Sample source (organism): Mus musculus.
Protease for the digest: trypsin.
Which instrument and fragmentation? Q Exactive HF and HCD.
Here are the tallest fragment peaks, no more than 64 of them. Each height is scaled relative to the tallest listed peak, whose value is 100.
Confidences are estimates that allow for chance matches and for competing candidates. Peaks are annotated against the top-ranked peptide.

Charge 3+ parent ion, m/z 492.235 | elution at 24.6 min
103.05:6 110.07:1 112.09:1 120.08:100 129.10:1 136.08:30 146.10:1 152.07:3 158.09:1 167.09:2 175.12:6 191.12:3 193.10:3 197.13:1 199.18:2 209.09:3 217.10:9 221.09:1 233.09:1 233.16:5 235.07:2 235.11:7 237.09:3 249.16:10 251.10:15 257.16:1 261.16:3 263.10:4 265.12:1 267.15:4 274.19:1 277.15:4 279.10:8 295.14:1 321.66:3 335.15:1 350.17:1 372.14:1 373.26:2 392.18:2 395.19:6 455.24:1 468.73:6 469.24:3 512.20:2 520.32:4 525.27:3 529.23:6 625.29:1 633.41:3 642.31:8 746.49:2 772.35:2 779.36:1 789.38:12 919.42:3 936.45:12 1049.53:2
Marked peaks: 110.07 -> Imm-H, 112.09 -> Imm-R-NH3, 120.08 -> Imm-F, 136.08 -> Imm-Y, 158.09 -> y1-NH3, 175.12 -> y1, 233.16 -> internal LF-CO, 235.11 -> a2, 249.16 -> internal YL-CO, 251.10 -> internal DY-CO, 261.16 -> internal LF, 263.10 -> b2, 265.12 -> y3²⁺, 267.15 -> internal FF-CO, 277.15 -> internal YL, 279.10 -> internal DY, 295.14 -> internal FF, 321.66 -> y4²⁺, 335.15 -> y2, 395.19 -> y5²⁺, 455.24 -> internal FIH[Carbamidomethyl], 468.73 -> y6²⁺, 512.20 -> y3-NH3, 525.27 -> y7²⁺, 529.23 -> y3, 625.29 -> y4-NH3, 642.31 -> y4, 772.35 -> y5-NH3, 789.38 -> y5, 919.42 -> y6-NH3, 936.45 -> y6, 1049.53 -> y7
Peptide: FDYLFFIH[Carbamidomethyl]C[Carbamidomethyl]R - 0.90
Modifications: carbamidomethylation on H8 and carbamidomethylation on C9; Elemental formula: C71H95N17O16S; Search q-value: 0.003; Source protein: NACHT, LRR and PYD domains-containing protein 3 (Nlrp3, Q8R4B8); Protein positions: 249-258; Protein's organism: Mus musculus; Observed mass: 1473.683 Da